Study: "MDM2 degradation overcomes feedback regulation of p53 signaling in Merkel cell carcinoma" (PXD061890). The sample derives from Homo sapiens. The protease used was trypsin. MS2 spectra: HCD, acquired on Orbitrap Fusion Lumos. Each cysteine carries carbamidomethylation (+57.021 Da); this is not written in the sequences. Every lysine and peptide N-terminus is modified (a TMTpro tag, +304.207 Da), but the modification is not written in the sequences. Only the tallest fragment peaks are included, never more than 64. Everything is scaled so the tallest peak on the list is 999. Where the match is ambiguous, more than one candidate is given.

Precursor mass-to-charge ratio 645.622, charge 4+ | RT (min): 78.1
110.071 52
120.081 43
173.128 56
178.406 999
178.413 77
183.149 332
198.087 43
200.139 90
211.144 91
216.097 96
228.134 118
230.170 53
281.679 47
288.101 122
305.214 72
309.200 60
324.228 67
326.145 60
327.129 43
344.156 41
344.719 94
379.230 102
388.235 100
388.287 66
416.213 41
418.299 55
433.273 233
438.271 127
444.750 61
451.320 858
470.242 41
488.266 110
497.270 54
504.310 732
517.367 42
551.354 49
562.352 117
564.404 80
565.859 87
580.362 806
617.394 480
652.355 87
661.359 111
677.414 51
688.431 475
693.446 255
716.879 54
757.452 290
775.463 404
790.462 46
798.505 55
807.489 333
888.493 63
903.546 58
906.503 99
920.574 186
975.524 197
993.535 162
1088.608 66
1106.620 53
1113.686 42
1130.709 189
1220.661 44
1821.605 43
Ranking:
1. QALASMSLNTQPILNLEK: secure
Mods: only the fixed ones
Molecular formula: C101[13C]14H197N25[15N]4O34S
Theoretical neutral mass: 2578.4650 Da
Bonds covered: 15 of 17
From protein: MAP kinase-activating death domain protein (MADD, Q8WXG6)
Position in protein: 430-447
Species: Homo sapiens
Stretches of unproven order: T10-Q11, P12-I13
Ion assignments:
451.320 → y1
580.362 → y2
504.310 → b2
617.394 → b3
688.431 → b4
775.463 → b5
807.489 → y4
183.149 → PI-CO internal
757.452 → b5-H2O
693.446 → y3
433.273 → b1
975.524 → b7-H2O
1130.709 → y7
920.574 → y5
993.535 → b7
438.271 → PILN internal
228.134 → LN internal
562.352 → y2-H2O
906.503 → b6
216.097 → NT internal
211.144 → PI internal
200.139 → LN-CO internal
565.859 → y7^2
305.214 → whole tag
324.228 → PIL internal
1088.608 → b8-H2O
888.493 → b6-H2O
326.145 → NTQ-H2O internal
903.546 → y5-NH3
1106.620 → b8
551.354 → PILNL internal
281.679 → y2-H2O^2
790.462 → y4-NH3
1220.661 → b9
198.087 → NT-H2O internal
1113.686 → y7-NH3
416.213 → SLNT internal
344.156 → NTQ internal